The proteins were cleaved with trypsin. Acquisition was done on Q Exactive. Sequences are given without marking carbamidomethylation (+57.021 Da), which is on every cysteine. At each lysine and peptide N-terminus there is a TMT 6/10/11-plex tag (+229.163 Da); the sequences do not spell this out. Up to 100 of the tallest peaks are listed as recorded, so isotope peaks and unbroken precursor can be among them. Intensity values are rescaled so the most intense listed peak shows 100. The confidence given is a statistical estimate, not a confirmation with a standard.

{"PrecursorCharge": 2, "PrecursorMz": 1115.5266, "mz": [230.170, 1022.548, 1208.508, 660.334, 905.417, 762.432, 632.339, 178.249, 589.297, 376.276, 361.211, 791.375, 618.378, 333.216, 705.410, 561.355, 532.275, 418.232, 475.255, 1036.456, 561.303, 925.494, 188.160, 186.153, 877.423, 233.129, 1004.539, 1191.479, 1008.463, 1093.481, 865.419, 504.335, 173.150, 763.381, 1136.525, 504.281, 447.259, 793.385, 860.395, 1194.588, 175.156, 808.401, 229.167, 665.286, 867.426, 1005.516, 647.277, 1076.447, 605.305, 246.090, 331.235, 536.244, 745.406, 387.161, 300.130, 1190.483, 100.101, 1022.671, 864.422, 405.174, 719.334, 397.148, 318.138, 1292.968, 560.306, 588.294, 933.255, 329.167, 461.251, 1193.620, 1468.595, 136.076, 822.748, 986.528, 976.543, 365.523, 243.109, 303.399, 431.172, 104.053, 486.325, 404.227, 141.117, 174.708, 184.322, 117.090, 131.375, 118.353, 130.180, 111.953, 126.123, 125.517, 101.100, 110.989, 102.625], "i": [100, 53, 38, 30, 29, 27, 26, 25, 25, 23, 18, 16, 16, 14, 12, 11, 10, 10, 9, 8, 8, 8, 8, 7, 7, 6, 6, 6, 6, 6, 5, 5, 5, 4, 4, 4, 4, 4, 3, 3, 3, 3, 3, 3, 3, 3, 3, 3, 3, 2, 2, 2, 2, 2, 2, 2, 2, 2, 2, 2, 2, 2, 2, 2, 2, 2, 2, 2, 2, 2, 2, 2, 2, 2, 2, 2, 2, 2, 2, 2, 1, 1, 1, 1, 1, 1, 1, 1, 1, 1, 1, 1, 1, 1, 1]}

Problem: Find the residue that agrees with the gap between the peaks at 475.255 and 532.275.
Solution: The step is 57.020; glycine (G) has residue mass 57.021 and matches it.

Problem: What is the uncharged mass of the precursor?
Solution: Taking the proton mass 1.00728 off the m/z and then multiplying by 2 gives 2229.039 Da.

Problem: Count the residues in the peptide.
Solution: 19 amino acid residues.

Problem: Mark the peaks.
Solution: y1 = 376.276, y2 = 504.335, y3 = 561.355, y4 = 618.378, y5 = 705.410, y6 = 762.432, y7 = 925.494, y8 = 1022.548, y10 = 1194.588, b1 = 361.211, b2 = 418.232, b3 = 475.255, b4 = 532.275, b5 = 589.297, b6 = 660.334, b7 = 791.375, b8 = 905.417, b9 = 1036.456, b10 = 1093.481, b11 = 1208.508, y2-H2O = 486.325, y6-NH3 = 745.406, y8-H2O = 1004.539, y8-NH3 = 1005.516, b10-NH3 = 1076.447, b11-NH3 = 1191.479, a1 = 333.216, a3 = 447.259, a4 = 504.281, a5 = 561.303, a6 = 632.339, a7 = 763.381, a8 = 877.423, a9 = 1008.463, int. GGQ = 243.109, int. MN = 246.090, int. PYGS = 405.174, Imm-M = 104.053, Imm-Y = 136.076, tag ion = 230.170, reporter ion = 126.123

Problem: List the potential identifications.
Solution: MGGGGAMNMGDPYGSGGQK
P(correct): 99%
Other contenders: none found

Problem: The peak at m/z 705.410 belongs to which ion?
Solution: At m/z 705.410: y5, corresponding to the last 5 residues (SGGQK), charge 1+.

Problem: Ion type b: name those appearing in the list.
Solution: b1, b2, b3, b4, b5, b6, b7, b8, b9, b10 and b11.

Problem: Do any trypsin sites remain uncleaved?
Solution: Zero.